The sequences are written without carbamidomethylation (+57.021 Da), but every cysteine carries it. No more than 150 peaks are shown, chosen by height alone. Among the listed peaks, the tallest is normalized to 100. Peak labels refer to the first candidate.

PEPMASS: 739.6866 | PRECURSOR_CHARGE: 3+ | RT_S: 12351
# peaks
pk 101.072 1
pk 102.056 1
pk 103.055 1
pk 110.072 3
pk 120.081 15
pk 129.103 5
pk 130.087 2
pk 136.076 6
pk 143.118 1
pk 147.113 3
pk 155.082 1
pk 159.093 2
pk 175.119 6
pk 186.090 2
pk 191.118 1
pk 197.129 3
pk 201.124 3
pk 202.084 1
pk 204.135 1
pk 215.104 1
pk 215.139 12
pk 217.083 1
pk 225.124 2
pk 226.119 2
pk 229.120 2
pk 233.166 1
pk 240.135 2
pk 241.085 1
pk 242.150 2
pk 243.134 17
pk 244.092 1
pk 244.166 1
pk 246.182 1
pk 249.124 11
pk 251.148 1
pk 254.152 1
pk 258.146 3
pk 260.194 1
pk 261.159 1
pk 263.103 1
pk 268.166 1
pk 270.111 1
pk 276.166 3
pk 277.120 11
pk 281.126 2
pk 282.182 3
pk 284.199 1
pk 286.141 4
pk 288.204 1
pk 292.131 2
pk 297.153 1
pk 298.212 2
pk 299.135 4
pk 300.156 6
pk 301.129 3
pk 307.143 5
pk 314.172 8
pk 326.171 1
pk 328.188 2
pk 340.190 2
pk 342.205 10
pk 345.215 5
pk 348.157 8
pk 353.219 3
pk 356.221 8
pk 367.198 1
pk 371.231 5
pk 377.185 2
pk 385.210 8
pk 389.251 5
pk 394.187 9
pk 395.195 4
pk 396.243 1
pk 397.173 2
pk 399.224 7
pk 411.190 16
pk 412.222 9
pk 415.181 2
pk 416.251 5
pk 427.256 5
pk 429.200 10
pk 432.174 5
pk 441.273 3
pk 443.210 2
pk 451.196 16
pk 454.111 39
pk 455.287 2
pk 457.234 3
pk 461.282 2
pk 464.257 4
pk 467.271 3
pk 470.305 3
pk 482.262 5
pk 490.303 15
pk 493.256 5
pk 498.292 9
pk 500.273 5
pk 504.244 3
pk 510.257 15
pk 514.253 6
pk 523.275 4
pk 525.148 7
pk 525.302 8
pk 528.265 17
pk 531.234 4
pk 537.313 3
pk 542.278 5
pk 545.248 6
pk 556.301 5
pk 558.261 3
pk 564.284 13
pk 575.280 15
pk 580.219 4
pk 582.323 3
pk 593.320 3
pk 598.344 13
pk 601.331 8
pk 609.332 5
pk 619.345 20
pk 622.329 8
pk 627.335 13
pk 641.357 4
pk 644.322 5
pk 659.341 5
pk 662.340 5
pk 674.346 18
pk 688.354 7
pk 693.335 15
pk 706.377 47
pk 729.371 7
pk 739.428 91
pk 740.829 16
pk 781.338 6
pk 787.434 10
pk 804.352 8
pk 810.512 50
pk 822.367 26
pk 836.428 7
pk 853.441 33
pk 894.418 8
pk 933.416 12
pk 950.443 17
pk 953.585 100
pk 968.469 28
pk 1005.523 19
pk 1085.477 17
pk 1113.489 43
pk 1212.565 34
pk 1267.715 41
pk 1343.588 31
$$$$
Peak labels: 147.11 y1 +K, 307.14 y2 +C, 451.20 y4 +GS, 564.28 y5 +L, 693.34 y6 +E, 822.37 y7 +E, 950.44 y8 +Q, 1113.49 y9 +Y, 1212.57 y10 +V, 1343.59 y11 +M, 277.12 b2 +FE, 348.16 b3 +A, 129.10 y1-H2O, 130.09 y1-NH3, 804.35 y7-H2O, 933.42 y8-NH3, 249.12 a2, 240.14 internal LGS-H2O, 258.15 internal LGS, 298.21 internal ALI, 300.16 internal ELG, 314.17 internal EAL, 427.26 internal EALI, 429.20 internal EELG, 432.17 internal YHM, 101.07 immonium Q, 102.06 immonium E, 110.07 immonium H, 120.08 immonium F, 136.08 immonium Y
Interpretation: FEALIYHMVYQEELGSCK - 0.99
Error: +4.4 ppm | Matched intensity: 25% | Bond coverage: 12 of 17 | Species: Toxoplasma gondii

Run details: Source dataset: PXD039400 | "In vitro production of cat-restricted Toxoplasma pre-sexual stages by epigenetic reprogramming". The study's record names Homo sapiens and Toxoplasma gondii RH. Recorded for this sample: strain: RH AP2XII-1 mAID / AP2XI-2 mAID; material: infected human foreskin fibroblast cells; genotype: AP2XII-1 and AP2XI-2 conditional double knockdown (auxin-inducible degron); treatment: indole-3-acetic acid (AP2 depletion); time: 48 h; medium: DMEM with 10% fetal bovine serum. Protease used: trypsin. Measurements were performed with Q Exactive HF as the instrument.